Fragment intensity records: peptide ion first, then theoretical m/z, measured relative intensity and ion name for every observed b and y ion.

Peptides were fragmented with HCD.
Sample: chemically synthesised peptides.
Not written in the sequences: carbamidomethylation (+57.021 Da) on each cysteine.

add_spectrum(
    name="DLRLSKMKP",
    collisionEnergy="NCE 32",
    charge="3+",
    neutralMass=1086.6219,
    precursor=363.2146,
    peaks=[
    (116.071,1.00,"y1"),
    (193.113,0.09,"b3++"),
    (229.118,0.05,"b2"),
    (244.166,0.15,"y2"),
    (252.154,0.03,"y4++"),
    (352.212,0.02,"y6++"),
    (357.219,0.10,"b6++"),
    (375.206,0.10,"y3"),
    (385.219,0.42,"b3"),
    (422.739,0.06,"b7++"),
    (430.263,0.06,"y7++"),
    (486.787,0.10,"b8++"),
    (498.303,0.10,"b4"),
    (503.301,0.03,"y4"),
    (585.336,0.11,"b5"),
    (590.333,0.05,"y5"),
    (713.430,0.16,"b6"),
    (844.471,0.06,"b7")
]
)

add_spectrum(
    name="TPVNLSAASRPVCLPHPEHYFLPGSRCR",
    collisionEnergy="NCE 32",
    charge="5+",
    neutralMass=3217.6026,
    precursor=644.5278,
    peaks=[
    (175.119,0.22,"y1"),
    (199.108,0.59,"b2"),
    (298.176,0.26,"b3"),
    (335.150,0.03,"y2"),
    (366.682,0.18,"y6++"),
    (412.219,0.16,"b4"),
    (423.224,0.06,"y7++"),
    (431.549,0.23,"y10+++"),
    (491.251,0.03,"y3"),
    (496.758,0.16,"y8++"),
    (499.275,0.05,"b10++"),
    (506.914,0.69,"y12+++"),
    (525.303,0.06,"b5"),
    (552.600,0.04,"y13+++"),
    (578.283,0.31,"y4"),
    (578.290,0.31,"y9++"),
    (584.951,0.13,"y14+++"),
    (612.335,0.07,"b6"),
    (646.819,0.36,"y10++"),
    (677.351,0.09,"b13++"),
    (683.372,0.06,"b7"),
    (711.341,0.16,"y11++"),
    (732.357,0.24,"y6"),
    (741.363,0.15,"y18+++"),
    (759.867,1.00,"y12++"),
    (822.407,0.06,"y20+++"),
    (828.397,0.12,"y13++"),
    (846.086,0.13,"y21+++"),
    (869.766,0.20,"y22+++"),
    (876.923,0.20,"y14++"),
    (898.776,0.52,"y23+++"),
    (936.471,0.13,"y24+++"),
    (974.485,0.11,"y25+++"),
    (992.509,0.04,"y8")
]
)

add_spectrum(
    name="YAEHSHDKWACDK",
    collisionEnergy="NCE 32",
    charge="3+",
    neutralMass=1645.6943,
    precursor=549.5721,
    peaks=[
    (147.113,0.15,"y1"),
    (235.108,0.41,"b2"),
    (262.140,0.17,"y2"),
    (422.170,0.14,"y3"),
    (484.715,0.28,"b8++"),
    (493.208,0.34,"y4"),
    (573.753,0.20,"y9++"),
    (642.283,0.33,"y10++"),
    (679.287,0.46,"y5"),
    (706.804,0.67,"y11++"),
    (742.323,1.00,"y12++"),
    (807.382,0.15,"y6")
]
)

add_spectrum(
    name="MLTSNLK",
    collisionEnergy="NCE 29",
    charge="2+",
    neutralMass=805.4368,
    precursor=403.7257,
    peaks=[
    (147.113,0.08,"y1"),
    (245.132,0.12,"b2"),
    (260.197,0.10,"y2"),
    (338.205,0.01,"y6++"),
    (346.180,0.02,"b3"),
    (374.240,0.08,"y3"),
    (461.272,0.15,"y4"),
    (562.320,1.00,"y5"),
    (675.404,0.45,"y6")
]
)

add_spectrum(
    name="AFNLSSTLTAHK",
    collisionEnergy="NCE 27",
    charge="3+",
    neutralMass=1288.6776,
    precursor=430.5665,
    peaks=[
    (147.113,0.23,"y1"),
    (219.113,0.34,"b2"),
    (228.632,0.02,"y4++"),
    (284.172,0.21,"y2"),
    (285.174,0.03,"y5++"),
    (333.156,0.12,"b3"),
    (335.698,0.04,"y6++"),
    (355.209,0.08,"y3"),
    (379.214,0.04,"y7++"),
    (422.730,0.19,"y8++"),
    (446.240,0.03,"b4"),
    (456.257,0.39,"y4"),
    (479.272,0.21,"y9++"),
    (536.293,0.40,"y10++"),
    (569.341,0.34,"y5"),
    (609.828,0.15,"y11++"),
    (670.388,0.24,"y6"),
    (757.420,0.44,"y7"),
    (844.452,1.00,"y8"),
    (957.536,0.07,"y9")
]
)

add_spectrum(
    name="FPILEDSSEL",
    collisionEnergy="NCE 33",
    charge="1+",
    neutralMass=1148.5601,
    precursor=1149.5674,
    peaks=[
    (245.128,1.00,"b2"),
    (348.177,0.03,"y3"),
    (358.213,0.85,"b3"),
    (435.209,0.02,"y4"),
    (471.297,0.54,"b4"),
    (600.339,0.33,"b5"),
    (679.278,0.04,"y6"),
    (715.366,0.40,"b6"),
    (792.362,0.06,"y7"),
    (802.398,0.10,"b7"),
    (889.430,0.04,"b8"),
    (1002.499,0.08,"y9"),
    (1018.473,0.07,"b9")
]
)

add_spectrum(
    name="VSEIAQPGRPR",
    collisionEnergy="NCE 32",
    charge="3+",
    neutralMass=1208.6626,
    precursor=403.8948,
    peaks=[
    (175.119,0.05,"y1"),
    (187.108,0.09,"b2"),
    (214.640,0.01,"y3++"),
    (272.172,0.11,"y2"),
    (291.677,0.22,"y5++"),
    (316.150,0.01,"b3"),
    (355.706,0.05,"y6++"),
    (391.225,0.27,"y7++"),
    (428.273,0.01,"y3"),
    (447.767,0.41,"y8++"),
    (485.294,0.02,"y4"),
    (512.288,0.39,"y9++"),
    (555.804,1.00,"y10++"),
    (582.347,0.40,"y5"),
    (710.406,0.05,"y6"),
    (781.443,0.10,"y7"),
    (894.527,0.01,"y8")
]
)